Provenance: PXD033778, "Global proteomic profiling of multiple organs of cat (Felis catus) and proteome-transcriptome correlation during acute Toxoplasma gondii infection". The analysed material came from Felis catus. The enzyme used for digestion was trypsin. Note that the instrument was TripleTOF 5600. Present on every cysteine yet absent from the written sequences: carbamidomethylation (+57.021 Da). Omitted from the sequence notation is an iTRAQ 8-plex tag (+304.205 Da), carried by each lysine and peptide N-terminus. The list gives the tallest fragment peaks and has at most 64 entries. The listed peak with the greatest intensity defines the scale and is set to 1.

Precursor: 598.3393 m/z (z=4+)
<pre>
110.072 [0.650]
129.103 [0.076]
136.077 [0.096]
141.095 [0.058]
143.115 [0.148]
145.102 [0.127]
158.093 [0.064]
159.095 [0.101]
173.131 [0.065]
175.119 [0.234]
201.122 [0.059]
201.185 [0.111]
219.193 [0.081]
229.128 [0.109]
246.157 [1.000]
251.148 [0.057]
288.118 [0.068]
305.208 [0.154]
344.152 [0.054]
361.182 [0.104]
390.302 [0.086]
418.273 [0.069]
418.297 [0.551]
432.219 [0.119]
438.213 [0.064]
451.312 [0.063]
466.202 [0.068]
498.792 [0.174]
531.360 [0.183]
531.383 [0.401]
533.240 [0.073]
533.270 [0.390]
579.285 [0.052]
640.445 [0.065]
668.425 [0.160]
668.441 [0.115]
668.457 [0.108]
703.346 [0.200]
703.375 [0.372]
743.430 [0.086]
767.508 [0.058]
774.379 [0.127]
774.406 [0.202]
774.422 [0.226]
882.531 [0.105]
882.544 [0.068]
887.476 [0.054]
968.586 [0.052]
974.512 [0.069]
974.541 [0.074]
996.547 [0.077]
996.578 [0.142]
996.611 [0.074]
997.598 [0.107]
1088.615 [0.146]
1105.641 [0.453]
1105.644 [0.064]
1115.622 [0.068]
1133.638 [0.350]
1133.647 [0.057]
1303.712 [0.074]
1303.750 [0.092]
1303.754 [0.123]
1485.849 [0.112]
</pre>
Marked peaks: 175.119: y1 +R, 246.157: y2 +A, 361.182: y3 +D, 432.219: y4 +A, 533.270: y5 +T, 703.375: y7 +GL, 774.406: y8 +A, 974.541: y10 +SI, 418.297: b1 +I, 531.383: b2 +L, 668.441: b3 +H, 767.508: b4 +V, 882.531: b5 +D, 996.578: b6 +N, 498.792: b6²⁺, 1133.638: b7 +H, 1303.750: b9 +IG, 158.093: y1-NH3, 229.128: y2-NH3, 344.152: y3-NH3, 1115.622: b7-H2O, 1485.849: b11-H2O, 743.430: b11-H2O²⁺, 390.302: a1, 640.445: a3, 968.586: a6, 1105.644: a7, 201.122: int(IS), 288.118: int(TAD), 466.202: int(HVDN), 110.072: immonium H
Leading candidate: ILHVDNHIGISIAGLTADAR
Posterior probability: 0.99
PTMs: only the fixed ones; Molecular formula: C98[13C]7H176N31[15N]O31; Monoisotopic mass: 2389.3384 Da; Precursor mass error: -4.3 ppm; Intensity explained: 62%; Cleavages seen: 16 of 19; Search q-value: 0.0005; Species: Felis catus; Observed mass: 2389.328 Da; Order not shown by the fragments: I8-G9, S11-I12, G14-L15